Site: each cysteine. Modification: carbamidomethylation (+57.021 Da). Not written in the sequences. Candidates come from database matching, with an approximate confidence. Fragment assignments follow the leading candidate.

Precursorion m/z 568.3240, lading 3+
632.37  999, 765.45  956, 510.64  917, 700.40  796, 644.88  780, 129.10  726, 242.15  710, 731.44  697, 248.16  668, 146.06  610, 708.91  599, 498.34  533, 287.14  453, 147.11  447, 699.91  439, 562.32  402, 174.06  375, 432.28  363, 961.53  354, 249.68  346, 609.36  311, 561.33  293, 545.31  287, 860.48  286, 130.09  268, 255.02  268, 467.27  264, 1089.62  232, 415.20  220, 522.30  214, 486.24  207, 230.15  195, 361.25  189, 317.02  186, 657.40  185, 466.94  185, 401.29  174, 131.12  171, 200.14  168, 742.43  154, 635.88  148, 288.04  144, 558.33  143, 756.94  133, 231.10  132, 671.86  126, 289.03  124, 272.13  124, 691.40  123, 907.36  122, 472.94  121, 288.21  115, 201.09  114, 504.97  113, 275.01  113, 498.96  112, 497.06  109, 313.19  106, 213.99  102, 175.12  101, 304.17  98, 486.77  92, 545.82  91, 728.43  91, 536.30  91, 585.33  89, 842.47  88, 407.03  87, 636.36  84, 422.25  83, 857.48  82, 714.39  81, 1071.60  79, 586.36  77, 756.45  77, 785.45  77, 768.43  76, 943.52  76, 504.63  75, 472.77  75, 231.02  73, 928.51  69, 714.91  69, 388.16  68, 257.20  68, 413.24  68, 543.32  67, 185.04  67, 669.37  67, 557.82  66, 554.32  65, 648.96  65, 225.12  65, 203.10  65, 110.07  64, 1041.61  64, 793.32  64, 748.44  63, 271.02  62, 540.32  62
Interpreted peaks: y6 = 632.37, y14^2 = 765.45, y14^3 = 510.64, y13-NH3^2 = 700.40, y12^2 = 644.88, y1-H2O = 129.10, LQ internal = 242.15, y7 = 731.44, y2 = 248.16, a1 = 146.06, y13^2 = 708.91, b2 = 287.14, y1 = 147.11, y13-H2O^2 = 699.91, precursor-H2O^3 = 562.32, b1 = 174.06, y4 = 432.28, y9 = 961.53, y11^2 = 609.36, y5 = 561.33, y10^2 = 545.31, y8 = 860.48, y1-NH3 = 130.09, y10 = 1089.62, b3 = 415.20, b4 = 486.24, y2-H2O = 230.15, y3 = 361.25, AK internal = 200.14, b6 = 742.43, y12-H2O^2 = 635.88, y14-NH3^2 = 756.94, TE internal = 231.10, b12^2 = 671.86, AEA internal = 272.13, y13^3 = 472.94, AE internal = 201.09, LQA internal = 313.19, b8^2 = 486.77, b9^2 = 536.30, y8-H2O = 842.47, y12-NH3^2 = 636.36, b7^2 = 422.25, b9 = 1071.60, y14-H2O^2 = 756.45, y9-H2O = 943.52, KK internal = 257.20, b7-H2O^2 = 413.24, y5-H2O = 543.32, TE-CO internal = 203.10
Call: [+42.0106]-MLQAKKTEVAEALTK
Match confidence: firm
Modifications: acetylation on the N-terminus
Chemical formula: C74H131N19O24S
Monoisotopic mass: 1701.9335 Da
Bonds covered: 14 of 14
Protein match: Putative ciliary rootlet coiled-coil protein-like 1 protein (CROCCP2, Q86T23)
Protein positions: 1-15
Protein's organism: Homo sapiens
Neutral mass: 1701.950 Da

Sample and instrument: Taxonomy: Homo sapiens. The proteins had been digested by trypsin. Method used for fragmentation: HCD.